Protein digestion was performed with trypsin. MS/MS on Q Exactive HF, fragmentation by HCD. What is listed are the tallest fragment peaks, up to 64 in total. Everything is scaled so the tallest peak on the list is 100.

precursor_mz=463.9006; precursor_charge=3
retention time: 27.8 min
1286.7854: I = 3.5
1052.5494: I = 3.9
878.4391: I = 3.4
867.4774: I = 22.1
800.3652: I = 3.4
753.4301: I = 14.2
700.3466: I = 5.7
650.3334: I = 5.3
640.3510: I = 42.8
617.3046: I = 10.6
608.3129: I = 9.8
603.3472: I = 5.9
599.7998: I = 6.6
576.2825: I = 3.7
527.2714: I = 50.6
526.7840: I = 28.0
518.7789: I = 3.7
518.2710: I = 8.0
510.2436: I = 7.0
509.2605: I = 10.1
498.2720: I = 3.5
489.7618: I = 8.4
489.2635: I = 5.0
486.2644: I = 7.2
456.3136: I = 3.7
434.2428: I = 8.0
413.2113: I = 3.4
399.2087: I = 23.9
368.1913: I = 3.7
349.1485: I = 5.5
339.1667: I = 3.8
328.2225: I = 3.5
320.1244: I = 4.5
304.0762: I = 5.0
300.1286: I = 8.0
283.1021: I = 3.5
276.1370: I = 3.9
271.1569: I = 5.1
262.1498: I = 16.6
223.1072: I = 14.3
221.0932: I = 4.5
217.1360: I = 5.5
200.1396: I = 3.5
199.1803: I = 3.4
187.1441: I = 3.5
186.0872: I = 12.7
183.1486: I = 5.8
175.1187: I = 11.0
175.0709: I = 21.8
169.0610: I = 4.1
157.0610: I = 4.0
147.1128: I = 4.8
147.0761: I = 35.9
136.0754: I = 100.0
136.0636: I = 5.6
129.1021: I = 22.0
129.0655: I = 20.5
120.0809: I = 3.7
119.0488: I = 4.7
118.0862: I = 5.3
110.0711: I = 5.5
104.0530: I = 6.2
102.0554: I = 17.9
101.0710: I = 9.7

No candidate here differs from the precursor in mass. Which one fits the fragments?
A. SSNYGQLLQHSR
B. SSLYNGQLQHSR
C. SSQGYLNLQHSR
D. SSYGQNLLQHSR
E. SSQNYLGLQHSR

(D)
Matched fragment ions of the b and y series: 8 for A, 7 for B, 9 for C, 13 for D and 7 for E.

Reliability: 0.99
Peak annotations: 101.0710 immonium Q, 110.0711 immonium H, 136.0754 immonium Y, 147.0761 a2, 157.0610 b2-18, 175.0709 b2, 175.1187 y1, 186.0872 int GQ, 221.0932 int YG, 262.1498 y2, 300.1286 int GQN, 320.1244 b3-18, 349.1485 int YGQ, 399.2087 y3, 413.2113 int GQNL, 434.2428 y7^2, 489.2635 y8-18^2, 489.7618 y8-17^2, 498.2720 y8^2, 509.2605 y4-18, 510.2436 y4-17, 518.2710 y9-17^2, 526.7840 y9^2, 527.2714 y4, 599.7998 y10-17^2, 608.3129 y10^2, 640.3510 y5, 753.4301 y6, 867.4774 y7, 1052.5494 y9